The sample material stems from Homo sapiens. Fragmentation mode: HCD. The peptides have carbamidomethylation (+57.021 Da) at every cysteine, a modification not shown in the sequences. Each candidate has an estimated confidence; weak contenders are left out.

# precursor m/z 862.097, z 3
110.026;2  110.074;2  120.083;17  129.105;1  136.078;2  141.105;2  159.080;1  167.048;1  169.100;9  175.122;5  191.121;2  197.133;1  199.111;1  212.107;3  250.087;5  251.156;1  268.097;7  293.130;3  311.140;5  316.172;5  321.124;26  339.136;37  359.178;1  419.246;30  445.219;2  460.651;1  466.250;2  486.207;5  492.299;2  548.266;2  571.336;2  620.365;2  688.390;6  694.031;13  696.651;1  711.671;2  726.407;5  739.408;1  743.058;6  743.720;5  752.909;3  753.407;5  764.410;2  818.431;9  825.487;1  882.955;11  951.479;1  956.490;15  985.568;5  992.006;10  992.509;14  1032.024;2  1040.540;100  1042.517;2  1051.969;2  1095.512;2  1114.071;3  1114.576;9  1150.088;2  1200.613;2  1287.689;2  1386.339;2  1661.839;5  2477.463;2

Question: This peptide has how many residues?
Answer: The peptide is 23 residues long.

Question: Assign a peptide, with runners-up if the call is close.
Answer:
1. QGTAFPAFEMEAYRPVGVVDFPR [0.99]

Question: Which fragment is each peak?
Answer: 120.083 (imm F), 136.078 (imm Y), 141.105 (internal PA-CO), 159.080 (internal GT), 169.100 (internal PA), 175.122 (y1), 197.133 (internal PV), 316.172 (internal AFP), 419.246 (y3), 571.336 (y10++), 688.390 (y12++), 752.909 (y13++), 818.431 (y14++), 882.955 (y15++), 956.490 (y16++), 985.568 (y9), 992.006 (y17++), 992.509 (y17++ isotope), 1032.024 (y18-NH3++), 1040.540 (y18++), 1114.071 (y19++)

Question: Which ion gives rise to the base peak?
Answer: The annotation at m/z 1040.540 is y18++, which stands for the last 18 residues (PAFEMEAYRPVGVVDFPR), charge 2+.